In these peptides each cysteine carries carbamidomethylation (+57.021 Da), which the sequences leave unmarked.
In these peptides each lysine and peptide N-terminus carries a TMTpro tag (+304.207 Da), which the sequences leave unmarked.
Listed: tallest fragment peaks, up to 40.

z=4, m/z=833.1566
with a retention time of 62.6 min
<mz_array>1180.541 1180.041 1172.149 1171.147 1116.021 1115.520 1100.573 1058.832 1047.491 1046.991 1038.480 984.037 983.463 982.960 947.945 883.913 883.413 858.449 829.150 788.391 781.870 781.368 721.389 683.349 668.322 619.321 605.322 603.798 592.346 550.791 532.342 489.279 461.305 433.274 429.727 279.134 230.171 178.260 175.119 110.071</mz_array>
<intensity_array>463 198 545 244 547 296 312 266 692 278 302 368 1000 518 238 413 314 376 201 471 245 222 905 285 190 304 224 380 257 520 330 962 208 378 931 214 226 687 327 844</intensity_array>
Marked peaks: 175.119: y1 +R, 489.279: y4 +VTN, 788.391: y7 +SPD, 603.798: y10++ +FRD, 668.322: y11++ +E, 781.368: y13++ +PE, 883.413: y15++ +GF, 982.960: y17++ +AQ, 1046.991: y18++ +Q, 1115.520: y19++ +H, 1180.041: y20++ +E, 461.305: b2 +GV, 592.346: b3 +M, 721.389: b4 +E, 858.449: b5 +H, 429.727: b5++, 1100.573: b7 +LE, 550.791: b7++, 619.321: b8++ +H, 683.349: b9++ +Q, 1038.480: y18-NH3++, 110.071: immonium H, 781.870: y13++ isotope, 883.913: y15++ isotope, 983.463: y17++ isotope, 1116.021: y19++ isotope, 1180.541: y20++ isotope
Peptide candidates: {"GVMEHLEHQAQGFPEEFRDSPDVTNR": 0.99}
Mods: only the fixed ones | Chemical formula: C137[13C]7H218N40[15N]2O47S | Calculated monoisotopic mass: 3328.5856 Da | Cleavages seen: 15 of 25 | Protein: Spectrin beta chain, erythrocytic (Sptb, P15508) | Protein positions: 789-814 | Residues the ladder does not order: G1-V2, A10-Q11, G12-F13, P14-E15, F17-D19, S20-D22, V23-N25

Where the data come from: organism=Mus musculus. Recorded for this sample: material: heart. Digestion protease: trypsin. Run on Orbitrap Fusion Lumos, fragmented with HCD.